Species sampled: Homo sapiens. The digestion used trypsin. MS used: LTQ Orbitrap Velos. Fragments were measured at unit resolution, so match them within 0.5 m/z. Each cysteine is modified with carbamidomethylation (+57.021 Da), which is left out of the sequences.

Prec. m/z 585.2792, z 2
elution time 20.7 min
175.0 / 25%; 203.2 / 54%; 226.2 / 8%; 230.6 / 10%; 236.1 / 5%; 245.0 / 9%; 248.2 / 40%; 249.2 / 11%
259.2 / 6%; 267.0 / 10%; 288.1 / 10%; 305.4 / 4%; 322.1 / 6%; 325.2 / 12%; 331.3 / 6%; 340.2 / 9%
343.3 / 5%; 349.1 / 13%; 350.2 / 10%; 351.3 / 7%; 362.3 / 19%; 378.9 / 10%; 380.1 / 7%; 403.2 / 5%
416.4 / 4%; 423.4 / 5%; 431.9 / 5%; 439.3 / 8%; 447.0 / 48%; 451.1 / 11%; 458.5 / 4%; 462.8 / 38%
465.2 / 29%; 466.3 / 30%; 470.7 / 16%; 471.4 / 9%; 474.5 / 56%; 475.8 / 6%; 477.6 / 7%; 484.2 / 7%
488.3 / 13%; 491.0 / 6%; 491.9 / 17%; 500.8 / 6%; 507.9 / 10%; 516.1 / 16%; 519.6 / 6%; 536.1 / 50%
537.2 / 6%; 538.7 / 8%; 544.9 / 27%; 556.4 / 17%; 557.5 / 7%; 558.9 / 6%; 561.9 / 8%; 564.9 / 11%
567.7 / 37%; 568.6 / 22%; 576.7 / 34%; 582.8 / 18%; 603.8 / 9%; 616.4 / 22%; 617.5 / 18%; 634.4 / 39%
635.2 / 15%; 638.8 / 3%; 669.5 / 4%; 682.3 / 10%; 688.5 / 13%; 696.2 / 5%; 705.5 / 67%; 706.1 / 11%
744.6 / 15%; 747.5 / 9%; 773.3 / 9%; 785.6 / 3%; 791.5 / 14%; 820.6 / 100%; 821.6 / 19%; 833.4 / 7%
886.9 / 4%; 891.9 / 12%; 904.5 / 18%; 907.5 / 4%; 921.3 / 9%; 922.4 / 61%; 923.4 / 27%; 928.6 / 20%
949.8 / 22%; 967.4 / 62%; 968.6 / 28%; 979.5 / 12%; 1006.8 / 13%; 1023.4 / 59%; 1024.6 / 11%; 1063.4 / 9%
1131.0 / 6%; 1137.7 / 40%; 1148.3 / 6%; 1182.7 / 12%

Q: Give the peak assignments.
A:
248.2 y2 +TK
474.5 y4 +LI
634.4 y5 +C
705.5 y6 +A
820.6 y7 +D
967.4 y8 +F
484.2 y8^2
203.2 b2 +SD
350.2 b3 +F
465.2 b4 +D
536.1 b5 +A
696.2 b6 +C
922.4 b8 +LI
1023.4 b9 +T
343.3 y3-18
616.4 y5-18
904.5 b8-18
175.0 a2
322.1 a3
576.7 prec-18^2
537.2 b5+i
821.6 y7+i
923.4 b8+i
968.6 y8+i
1024.6 b9+i

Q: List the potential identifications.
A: {"SDFDACLITK": 0.99}

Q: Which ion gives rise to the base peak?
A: The peak at m/z 820.6 is assigned to y7, which represents the last 7 residues (DACLITK), charge 1+.